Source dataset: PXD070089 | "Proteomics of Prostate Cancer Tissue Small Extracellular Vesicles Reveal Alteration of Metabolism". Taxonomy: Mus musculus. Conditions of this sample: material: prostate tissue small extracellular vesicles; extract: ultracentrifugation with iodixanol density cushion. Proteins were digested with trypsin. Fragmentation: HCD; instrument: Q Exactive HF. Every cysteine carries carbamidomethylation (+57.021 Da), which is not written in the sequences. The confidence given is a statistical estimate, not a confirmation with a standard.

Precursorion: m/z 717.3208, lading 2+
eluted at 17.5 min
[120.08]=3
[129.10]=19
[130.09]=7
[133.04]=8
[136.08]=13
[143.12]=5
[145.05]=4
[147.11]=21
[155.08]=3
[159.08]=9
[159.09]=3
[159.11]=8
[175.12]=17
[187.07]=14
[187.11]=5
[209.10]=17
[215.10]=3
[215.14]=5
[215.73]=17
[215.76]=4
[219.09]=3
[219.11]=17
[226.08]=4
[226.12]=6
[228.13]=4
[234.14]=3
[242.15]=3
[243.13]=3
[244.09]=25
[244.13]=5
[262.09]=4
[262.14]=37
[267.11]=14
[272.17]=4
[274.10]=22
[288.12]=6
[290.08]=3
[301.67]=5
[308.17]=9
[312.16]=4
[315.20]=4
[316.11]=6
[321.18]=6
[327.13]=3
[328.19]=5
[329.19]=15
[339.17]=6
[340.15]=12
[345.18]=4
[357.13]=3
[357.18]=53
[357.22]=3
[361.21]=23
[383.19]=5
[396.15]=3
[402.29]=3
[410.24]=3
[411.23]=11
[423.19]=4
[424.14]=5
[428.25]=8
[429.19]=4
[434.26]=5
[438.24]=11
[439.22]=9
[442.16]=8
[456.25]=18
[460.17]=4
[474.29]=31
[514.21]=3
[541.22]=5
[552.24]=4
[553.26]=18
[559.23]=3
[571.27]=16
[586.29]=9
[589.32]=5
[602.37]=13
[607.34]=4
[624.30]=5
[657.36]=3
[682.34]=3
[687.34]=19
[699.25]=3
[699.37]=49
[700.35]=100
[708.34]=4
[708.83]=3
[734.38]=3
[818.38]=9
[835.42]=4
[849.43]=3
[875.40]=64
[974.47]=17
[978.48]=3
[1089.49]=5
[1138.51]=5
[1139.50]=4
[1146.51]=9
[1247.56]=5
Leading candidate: GETGDVGMTGAEGPR [99%]
Modifications: none; Elemental formula: C56H92N18O24S; Calculated mass: 1432.6253 Da; Residues whose order the peaks leave open: G1-E2, G10-G13
Explained peaks: [(159.08, "a2"), (175.12, "y1"), (187.07, "b2"), (272.17, "y2"), (274.10, "internal TGD"), (288.12, "b3"), (327.13, "b4-18"), (429.19, "y9-18(2+)"), (442.16, "b5-18"), (460.17, "b5"), (541.22, "b6-18"), (559.23, "b6"), (586.29, "y6"), (687.34, "y7"), (818.38, "y8"), (875.40, "y9"), (974.47, "y10"), (1089.49, "y11"), (1146.51, "y12"), (1247.56, "y13")]